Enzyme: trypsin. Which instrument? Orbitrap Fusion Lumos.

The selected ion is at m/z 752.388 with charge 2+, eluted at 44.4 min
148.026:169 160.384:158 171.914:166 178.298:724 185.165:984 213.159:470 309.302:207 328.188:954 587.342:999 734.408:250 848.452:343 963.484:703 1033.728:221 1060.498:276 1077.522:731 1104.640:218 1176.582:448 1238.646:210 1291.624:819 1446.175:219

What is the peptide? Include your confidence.
VLDVNDNFPTLEK [very high, 99%]

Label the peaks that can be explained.
185.165: a2+; 213.159: b2+; 328.188: b3+; 587.342: y5+; 734.408: y6+; 848.452: y7+; 963.484: y8+; 1060.498: y9-NH3+; 1077.522: y9+; 1176.582: y10+; 1291.624: y11+

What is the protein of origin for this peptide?
Desmoglein-4 (DSG4, Q86SJ6), residues 259 to 271.

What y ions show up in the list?
y5, y6, y7, y8, y9, y10 and y11.

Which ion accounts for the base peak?
m/z 587.342 represents y5+, namely the last 5 residues (PTLEK), charge 1+.

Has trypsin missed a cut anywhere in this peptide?
It has none.